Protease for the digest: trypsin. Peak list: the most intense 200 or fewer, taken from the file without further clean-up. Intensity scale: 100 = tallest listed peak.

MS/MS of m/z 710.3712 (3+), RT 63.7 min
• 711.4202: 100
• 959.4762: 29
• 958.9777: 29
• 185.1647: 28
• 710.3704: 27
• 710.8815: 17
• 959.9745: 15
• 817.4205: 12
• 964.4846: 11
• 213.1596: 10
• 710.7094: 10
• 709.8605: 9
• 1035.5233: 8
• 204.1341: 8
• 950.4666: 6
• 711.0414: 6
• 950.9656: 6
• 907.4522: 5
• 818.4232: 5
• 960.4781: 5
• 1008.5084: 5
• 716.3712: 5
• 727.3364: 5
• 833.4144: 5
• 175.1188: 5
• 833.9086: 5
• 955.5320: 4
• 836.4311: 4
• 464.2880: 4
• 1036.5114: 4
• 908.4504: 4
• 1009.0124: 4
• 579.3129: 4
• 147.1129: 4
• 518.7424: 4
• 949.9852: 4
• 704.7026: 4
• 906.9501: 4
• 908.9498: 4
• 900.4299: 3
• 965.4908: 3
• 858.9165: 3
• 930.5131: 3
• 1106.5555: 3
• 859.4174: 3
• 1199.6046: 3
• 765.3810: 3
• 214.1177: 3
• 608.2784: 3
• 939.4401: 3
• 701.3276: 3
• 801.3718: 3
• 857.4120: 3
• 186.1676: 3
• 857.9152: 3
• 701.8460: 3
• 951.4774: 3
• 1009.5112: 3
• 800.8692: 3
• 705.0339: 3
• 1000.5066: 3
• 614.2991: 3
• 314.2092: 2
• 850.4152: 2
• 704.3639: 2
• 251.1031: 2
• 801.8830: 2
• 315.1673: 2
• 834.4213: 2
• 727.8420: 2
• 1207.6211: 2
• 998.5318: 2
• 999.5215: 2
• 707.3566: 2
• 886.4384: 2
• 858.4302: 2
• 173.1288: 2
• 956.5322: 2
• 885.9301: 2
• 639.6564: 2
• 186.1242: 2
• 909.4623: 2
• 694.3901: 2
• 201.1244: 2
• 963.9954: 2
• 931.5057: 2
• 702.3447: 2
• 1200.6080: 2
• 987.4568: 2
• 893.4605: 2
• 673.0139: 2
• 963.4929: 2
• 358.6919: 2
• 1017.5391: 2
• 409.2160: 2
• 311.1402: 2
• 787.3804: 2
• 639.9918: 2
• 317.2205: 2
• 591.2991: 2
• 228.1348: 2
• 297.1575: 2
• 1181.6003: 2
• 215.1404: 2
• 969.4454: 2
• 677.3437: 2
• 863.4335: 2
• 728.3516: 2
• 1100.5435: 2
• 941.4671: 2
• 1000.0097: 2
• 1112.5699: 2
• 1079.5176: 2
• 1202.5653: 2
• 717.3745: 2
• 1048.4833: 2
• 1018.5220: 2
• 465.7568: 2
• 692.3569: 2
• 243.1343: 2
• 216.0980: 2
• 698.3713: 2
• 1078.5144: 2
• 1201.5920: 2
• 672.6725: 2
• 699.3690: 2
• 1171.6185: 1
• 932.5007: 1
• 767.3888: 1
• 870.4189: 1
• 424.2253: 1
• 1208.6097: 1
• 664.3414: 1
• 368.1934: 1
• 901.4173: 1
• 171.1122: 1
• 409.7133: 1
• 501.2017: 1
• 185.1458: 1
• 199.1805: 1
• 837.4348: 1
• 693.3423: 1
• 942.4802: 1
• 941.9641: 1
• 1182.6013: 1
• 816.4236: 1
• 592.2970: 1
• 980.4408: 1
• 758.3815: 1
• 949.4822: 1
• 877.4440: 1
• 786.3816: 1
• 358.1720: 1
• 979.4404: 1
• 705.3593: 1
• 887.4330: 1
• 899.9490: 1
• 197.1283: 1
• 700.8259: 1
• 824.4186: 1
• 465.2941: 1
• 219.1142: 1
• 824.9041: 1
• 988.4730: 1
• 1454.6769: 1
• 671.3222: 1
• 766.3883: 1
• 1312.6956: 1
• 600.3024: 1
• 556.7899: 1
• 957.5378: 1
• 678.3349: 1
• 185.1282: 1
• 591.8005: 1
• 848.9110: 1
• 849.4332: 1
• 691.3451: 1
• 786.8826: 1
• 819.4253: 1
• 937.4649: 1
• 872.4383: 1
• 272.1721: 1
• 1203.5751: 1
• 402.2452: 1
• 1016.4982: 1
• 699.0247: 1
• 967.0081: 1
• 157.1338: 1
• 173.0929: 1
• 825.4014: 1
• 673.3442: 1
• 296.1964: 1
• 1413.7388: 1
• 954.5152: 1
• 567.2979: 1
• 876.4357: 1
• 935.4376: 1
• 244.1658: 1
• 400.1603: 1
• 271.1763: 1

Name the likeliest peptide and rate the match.
LVTVARDENNSITHDFIGK (confident)

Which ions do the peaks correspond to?
147.11 y1 | 171.11 int(VA) | 173.13 int(VT-CO) | 185.16 a2 | 186.12 y2-H2O | 186.17 a2 isotope | 197.13 int(IT-H2O) | 201.12 int(VT) | 204.13 y2 | 213.16 b2 | 215.14 int(IT) | 296.20 b3-H2O | 297.16 int(NSI-H2O) | 314.21 b3 | 315.17 int(NSI) | 317.22 y3 | 358.69 y6^2 | 400.16 int(HDF) | 409.22 y7^2 | 464.29 y4 | 465.29 y4 isotope | 465.76 y8^2 | 556.79 b10^2 | 579.31 y5 | 591.30 b11-H2O^2 | 591.80 b11-H2O^2 isotope | 592.30 b11-H2O^2 2nd isotope | 600.30 b11^2 | 639.66 y17^3 | 639.99 y17^3 isotope | 698.37 y6-H2O | 704.36 precursor-H2O^3 | 704.70 precursor-NH3^3 | 705.03 precursor-NH3^3 isotope | 710.37 precursor^3 | 710.71 precursor^3 isotope | 711.04 precursor^3 2nd isotope | 716.37 y6 | 717.37 y6 isotope | 767.39 b14-NH3^2 | 817.42 y7 | 818.42 y7 isotope | 819.43 y7 2nd isotope | 824.42 b15-H2O^2 | 824.90 b15-NH3^2 | 825.40 b15-NH3^2 isotope | 833.41 b15^2 | 833.91 b15^2 isotope | 850.42 y15-NH3^2 | 858.92 y15^2 | 859.42 y15^2 isotope | 899.95 y16-NH3^2 | 906.95 b16^2 | 907.45 b16^2 isotope | 930.51 y8 | 949.99 y17-H2O^2 | 950.47 y17-NH3^2 | 950.97 y17-NH3^2 isotope | 958.98 y17^2 | 959.48 y17^2 isotope | 959.97 y17^2 2nd isotope | 960.48 y17^2 3rd isotope | 963.49 b17^2 | 964.00 b17^2 isotope | 998.53 b9 | 999.52 y9-H2O | 1000.01 y18-NH3^2 | 1000.51 y9-NH3 | 1008.51 y18^2 | 1009.01 y18^2 isotope | 1009.51 y18^2 2nd isotope | 1017.54 y9 | 1112.57 b10 | 1181.60 b11-H2O | 1182.60 b11-H2O isotope | 1199.60 b11 | 1200.61 b11 isotope | 1312.70 b12 | 1413.74 b13